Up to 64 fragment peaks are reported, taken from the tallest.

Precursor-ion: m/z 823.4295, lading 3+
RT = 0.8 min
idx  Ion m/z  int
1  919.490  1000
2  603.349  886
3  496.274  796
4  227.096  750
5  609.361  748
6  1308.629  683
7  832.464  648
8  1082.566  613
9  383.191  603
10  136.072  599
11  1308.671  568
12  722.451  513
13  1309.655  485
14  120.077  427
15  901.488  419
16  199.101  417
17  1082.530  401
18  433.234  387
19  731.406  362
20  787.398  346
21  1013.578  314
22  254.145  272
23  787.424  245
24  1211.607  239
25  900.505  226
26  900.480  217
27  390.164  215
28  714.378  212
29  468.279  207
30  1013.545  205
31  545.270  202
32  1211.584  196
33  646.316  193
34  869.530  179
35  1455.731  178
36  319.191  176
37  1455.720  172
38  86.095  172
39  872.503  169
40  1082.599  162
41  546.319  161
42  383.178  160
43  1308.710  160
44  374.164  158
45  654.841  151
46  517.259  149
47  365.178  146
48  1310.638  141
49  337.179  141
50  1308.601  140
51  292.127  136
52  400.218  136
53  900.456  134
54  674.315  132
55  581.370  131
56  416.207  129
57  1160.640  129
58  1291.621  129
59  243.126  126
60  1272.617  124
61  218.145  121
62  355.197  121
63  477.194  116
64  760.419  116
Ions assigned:
433.234,y4
546.319,y5 +L
603.349,y6 +G
731.406,y7 +Q
832.464,y8 +T
919.490,y9 +S
1082.530,y10 +Y
1211.584,y11 +E
1308.629,y12 +P
1455.720,y13 +F
292.127,b3 +AGY
545.270,b6 +PGV
674.315,b7 +E
787.398,b8 +L
900.480,b9 +I
1013.578,b10 +I
1160.640,b11 +F
416.207,y4-NH3
714.378,y7-NH3
901.488,y9-H2O
1291.621,y12-NH3
646.316,y12-NH3++
374.164,int. STQG
383.191,int. PGVE
390.164,int. PEY
400.218,int. TQGL
496.274,int. PGVEL
609.361,int. PGVELI
86.095,imm L/I
Call: AGYPGVELIIFPEYSTQGLNTAK, near certain, 99%
Mods: none
Formula: C114H174N26O35
Precursor mass error: +1.3 ppm
Matched intensity: 54%
Bond coverage: 15 of 22
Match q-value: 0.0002
Organism: Helicobacter pylori
Observed mass: 2467.267 Da
Order taken from the database: A1-Y3, P4-V6, N20-K23

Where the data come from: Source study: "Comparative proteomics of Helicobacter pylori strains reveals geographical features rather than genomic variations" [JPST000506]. Experimental condition: organism: Helicobacter pylori. Proteolysis: trypsin.